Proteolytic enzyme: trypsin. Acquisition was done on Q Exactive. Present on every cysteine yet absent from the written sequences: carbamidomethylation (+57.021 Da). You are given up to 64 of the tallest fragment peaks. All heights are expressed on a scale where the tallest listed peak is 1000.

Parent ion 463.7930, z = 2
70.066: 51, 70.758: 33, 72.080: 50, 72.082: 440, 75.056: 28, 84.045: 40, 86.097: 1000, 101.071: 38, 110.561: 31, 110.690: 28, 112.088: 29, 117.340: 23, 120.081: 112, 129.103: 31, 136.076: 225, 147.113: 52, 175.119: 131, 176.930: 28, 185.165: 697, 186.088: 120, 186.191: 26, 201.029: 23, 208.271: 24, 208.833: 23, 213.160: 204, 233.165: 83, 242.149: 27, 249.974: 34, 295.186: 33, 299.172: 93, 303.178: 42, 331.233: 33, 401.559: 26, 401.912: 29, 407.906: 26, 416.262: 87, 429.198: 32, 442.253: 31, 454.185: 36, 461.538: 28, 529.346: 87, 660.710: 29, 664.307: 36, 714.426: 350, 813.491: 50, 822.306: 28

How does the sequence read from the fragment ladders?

The precursor at m/z 463.7930 with charge 2+ has a neutral mass of 925.571 Da.

y ions in order from the C-terminus, measured from water plus a proton (19.018):
y1 175.119: +156.101 = R
y2 303.178: +128.059 = Q
y3 416.262: +113.084 = L/I
y4 529.346: +113.084 = L/I
y6 714.426: +185.080 = a gap (could be A + N, or G + Q, in either order)
y7 813.491: +99.065 = V
What is left from the last y ion to MH+: 113.09 = L/I

What the steps support is LV<185.080>LLQR; they leave the rest open. L = Leu or Ile.

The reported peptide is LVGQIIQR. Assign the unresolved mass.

The gap of 185.080 is GQ, calculated 185.080.
Total: 925.571 Da calculated, 925.571 Da from the precursor.

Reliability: very high, 99%
Annotation: immonium V 72.08; immonium Q-NH3 84.05; immonium L/I 86.10; immonium Q 101.07; immonium R-NH3 112.09; y(1) 175.12; a(2) 185.17; int GQ 186.09; b(2) 213.16; int QI 242.15; int GQI 299.17; y(2) 303.18; y(3) 416.26; y(4) 529.35; y(6) 714.43; y(7) 813.49